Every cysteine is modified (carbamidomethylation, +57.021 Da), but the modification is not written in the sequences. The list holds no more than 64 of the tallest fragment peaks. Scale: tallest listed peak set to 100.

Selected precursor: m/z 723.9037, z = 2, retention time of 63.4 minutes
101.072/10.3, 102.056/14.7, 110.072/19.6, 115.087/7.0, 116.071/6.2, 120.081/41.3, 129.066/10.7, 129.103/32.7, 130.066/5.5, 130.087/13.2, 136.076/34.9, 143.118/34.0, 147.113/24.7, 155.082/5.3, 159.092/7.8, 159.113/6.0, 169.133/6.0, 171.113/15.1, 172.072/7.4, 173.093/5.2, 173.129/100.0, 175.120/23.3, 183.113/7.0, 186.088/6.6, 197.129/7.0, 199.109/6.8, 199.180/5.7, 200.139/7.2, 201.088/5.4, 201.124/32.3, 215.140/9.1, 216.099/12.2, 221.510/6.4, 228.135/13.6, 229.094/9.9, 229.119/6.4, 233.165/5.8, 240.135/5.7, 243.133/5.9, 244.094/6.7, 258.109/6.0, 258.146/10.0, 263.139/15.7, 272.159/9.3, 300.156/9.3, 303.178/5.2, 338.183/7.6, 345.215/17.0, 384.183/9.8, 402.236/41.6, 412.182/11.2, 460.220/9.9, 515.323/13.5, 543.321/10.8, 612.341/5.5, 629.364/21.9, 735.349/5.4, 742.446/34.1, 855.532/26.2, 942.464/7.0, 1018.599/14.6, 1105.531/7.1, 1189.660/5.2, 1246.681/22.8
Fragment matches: 147.113 = y1 +K | 345.215 = y3 +PT | 402.236 = y4 +G | 515.323 = y5 +I | 629.364 = y6 +N | 742.446 = y7 +L | 855.532 = y8 +L | 1018.599 = y9 +Y | 1189.660 = y11 +GN | 1246.681 = y12 +G | 201.124 = b2 +SL | 258.146 = b3 +G | 129.103 = y1-18 | 130.087 = y1-17 | 612.341 = y6-17 | 183.113 = b2-18 | 240.135 = b3-18 | 412.182 = b5-17 | 173.129 = a2 | 143.118 = int LG-28 | 155.082 = int GP | 171.113 = int LG | 172.072 = int GN | 199.109 = int PT | 200.139 = int LN-28 | 228.135 = int LN | 229.094 = int GGN | 136.076 = Imm-Y
Match: SLGGNYLLNIGPTK
Probability correct: 0.99
Molecular formula: C65H107N17O20
Bonds covered: 10 of 13
From protein: Tissue alpha-L-fucosidase (FUCA1, P04066)
Residues: 330-343
Organism: Homo sapiens
Order taken from the database: S1-L2, G4-N5, P12-T13

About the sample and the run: The material is from Homo sapiens. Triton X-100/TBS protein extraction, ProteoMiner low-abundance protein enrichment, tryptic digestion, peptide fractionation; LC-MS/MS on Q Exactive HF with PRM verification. The sample: material: liver tissue; method: LC-MS/MS, Q Exactive HF. Ion dissociation was performed by HCD.